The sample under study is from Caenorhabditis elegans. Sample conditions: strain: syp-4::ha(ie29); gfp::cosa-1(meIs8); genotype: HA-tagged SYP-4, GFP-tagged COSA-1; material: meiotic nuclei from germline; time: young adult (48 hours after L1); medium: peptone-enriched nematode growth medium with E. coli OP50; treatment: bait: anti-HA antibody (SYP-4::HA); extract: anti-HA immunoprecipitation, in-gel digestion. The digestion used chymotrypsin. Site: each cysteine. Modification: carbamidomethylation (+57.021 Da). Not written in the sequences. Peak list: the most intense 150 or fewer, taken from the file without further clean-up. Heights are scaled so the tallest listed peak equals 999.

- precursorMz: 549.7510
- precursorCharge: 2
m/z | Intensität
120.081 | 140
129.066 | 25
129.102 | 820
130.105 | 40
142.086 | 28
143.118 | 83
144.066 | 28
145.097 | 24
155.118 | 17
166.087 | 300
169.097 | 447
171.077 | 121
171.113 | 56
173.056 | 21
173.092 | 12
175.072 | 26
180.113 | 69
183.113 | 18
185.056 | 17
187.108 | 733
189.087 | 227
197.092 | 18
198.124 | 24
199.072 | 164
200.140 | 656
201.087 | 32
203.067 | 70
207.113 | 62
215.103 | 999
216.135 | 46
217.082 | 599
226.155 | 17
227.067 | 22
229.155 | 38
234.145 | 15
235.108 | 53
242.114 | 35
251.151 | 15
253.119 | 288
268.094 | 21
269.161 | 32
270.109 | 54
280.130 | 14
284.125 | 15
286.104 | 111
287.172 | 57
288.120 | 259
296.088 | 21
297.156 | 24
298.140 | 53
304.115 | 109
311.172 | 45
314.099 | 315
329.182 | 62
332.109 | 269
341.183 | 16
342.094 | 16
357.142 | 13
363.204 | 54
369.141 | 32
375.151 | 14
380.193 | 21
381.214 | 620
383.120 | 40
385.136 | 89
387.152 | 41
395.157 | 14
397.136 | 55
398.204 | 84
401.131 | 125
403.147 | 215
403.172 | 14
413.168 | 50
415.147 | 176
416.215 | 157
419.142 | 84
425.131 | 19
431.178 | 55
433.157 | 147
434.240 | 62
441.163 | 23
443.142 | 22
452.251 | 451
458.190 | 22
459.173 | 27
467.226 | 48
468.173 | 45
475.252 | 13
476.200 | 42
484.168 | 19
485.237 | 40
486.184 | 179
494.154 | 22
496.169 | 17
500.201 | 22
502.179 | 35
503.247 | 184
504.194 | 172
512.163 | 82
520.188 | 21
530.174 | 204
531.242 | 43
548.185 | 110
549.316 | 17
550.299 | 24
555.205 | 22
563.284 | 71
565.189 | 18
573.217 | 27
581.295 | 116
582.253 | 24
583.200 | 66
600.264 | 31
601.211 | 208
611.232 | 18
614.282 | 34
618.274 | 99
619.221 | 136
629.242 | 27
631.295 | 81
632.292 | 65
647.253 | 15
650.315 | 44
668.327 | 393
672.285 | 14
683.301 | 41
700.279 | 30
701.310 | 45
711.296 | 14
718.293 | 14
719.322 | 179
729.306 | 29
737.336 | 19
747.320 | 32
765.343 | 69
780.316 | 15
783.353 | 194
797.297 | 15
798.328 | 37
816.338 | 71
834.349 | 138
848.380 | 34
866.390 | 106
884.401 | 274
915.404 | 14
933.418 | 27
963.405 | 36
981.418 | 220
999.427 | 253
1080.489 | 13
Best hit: VDTDSEAKSF - firm, 99%
PTMs: none | Formula: C46H71N11O20 | Error: -0.2 ppm | Bond coverage: 9 of 9 | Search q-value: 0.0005 | Protein match: Probable U3 small nucleolar RNA-associated protein 11 (C16C10.2, Q09462)
Peak annotations:
y1: 166.087
y2: 253.119
y3: 381.214
y4: 452.251
y5: 581.295
y6: 668.327
y7: 783.353
y8: 884.401
y9: 999.427
b2: 215.103
b4: 431.178
b6: 647.253
b7: 718.293
b9: 933.418
y2-H2O: 235.108
y3-H2O: 363.204
y4-H2O: 434.240
y5-H2O: 563.284
y6-H2O: 650.315
y7-H2O: 765.343
y8-H2O: 866.390
y9-H2O: 981.418
b2-H2O: 197.092
b3-H2O: 298.140
b4-H2O: 413.168
b5-H2O: 500.201
b6-H2O: 629.242
b7-H2O: 700.279
b9-H2O: 915.404
a2: 187.108
internal-AKS-H2O: 269.161
internal-SEA-H2O: 270.109
internal-TDS-H2O: 286.104
internal-AKS: 287.172
internal-SEA: 288.120
internal-TDS: 304.115
internal-EAK-H2O: 311.172
internal-DTD-H2O: 314.099
internal-EAK: 329.182
internal-DTD: 332.109
internal-DSEA: 403.147
internal-SEAK: 416.215
internal-DTDS: 419.142
internal-TDSE: 433.157
immonium F: 120.081